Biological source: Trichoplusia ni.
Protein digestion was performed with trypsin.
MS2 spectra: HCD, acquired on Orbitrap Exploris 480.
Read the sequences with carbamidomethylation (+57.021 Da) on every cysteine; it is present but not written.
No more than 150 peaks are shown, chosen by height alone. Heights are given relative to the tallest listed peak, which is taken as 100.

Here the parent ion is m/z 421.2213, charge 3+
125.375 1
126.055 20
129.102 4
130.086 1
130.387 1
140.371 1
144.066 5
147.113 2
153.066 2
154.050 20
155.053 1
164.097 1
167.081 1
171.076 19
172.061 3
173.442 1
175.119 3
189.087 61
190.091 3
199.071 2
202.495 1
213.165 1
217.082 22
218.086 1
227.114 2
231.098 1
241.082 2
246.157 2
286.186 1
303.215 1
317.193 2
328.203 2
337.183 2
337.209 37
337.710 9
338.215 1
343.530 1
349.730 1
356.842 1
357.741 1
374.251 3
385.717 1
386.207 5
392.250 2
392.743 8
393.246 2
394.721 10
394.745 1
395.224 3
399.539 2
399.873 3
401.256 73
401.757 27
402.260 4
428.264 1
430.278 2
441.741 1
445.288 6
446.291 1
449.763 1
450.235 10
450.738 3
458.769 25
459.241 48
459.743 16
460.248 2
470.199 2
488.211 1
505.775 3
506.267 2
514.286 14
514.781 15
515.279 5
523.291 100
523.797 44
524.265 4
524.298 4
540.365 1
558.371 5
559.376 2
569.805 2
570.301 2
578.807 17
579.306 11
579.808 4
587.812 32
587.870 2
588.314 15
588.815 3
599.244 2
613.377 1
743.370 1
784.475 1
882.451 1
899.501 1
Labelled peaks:
147.113 → y1 +K
303.215 → y2 +R
374.251 → y3 +A
445.288 → y4 +A
558.371 → y5 +L
357.741 → y6 2+ +R
401.256 → y7 2+ +S
458.769 → y8 2+ +D
523.291 → y9 2+ +E
587.812 → y10 2+ +E
217.082 → b2 +SE
129.102 → y1-H2O
130.086 → y1-NH3
286.186 → y2-NH3
428.264 → y4-NH3
784.475 → y7-NH3
392.250 → y7-H2O 2+
392.743 → y7-NH3 2+
899.501 → y8-NH3
449.763 → y8-H2O 2+
514.286 → y9-H2O 2+
514.781 → y9-NH3 2+
578.807 → y10-H2O 2+
199.071 → b2-H2O
189.087 → a2
488.211 → int(EDSR)
190.091 → a2 iso1
218.086 → b2 iso1
393.246 → y7-NH3 2+ iso1
401.757 → y7 2+ iso1
402.260 → y7 2+ iso2
446.291 → y4 iso1
515.279 → y9-NH3 2+ iso1
523.797 → y9 2+ iso1
524.298 → y9 2+ iso2
559.376 → y5 iso1
579.306 → y10-H2O 2+ iso1
579.808 → y10-H2O 2+ iso2
588.314 → y10 2+ iso1
588.815 → y10 2+ iso2
Proposed peptide: SEEDSRLAARK
Chance of being right: 99%
Molecular formula: C50H88N18O20
Monoisotopic mass: 1260.6422 Da
Error: -0.1 ppm
Cleavages seen: 10 of 10
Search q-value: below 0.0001
Taxon: Trichoplusia ni
Neutral mass: 1260.642 Da
Residues the ladder does not order: none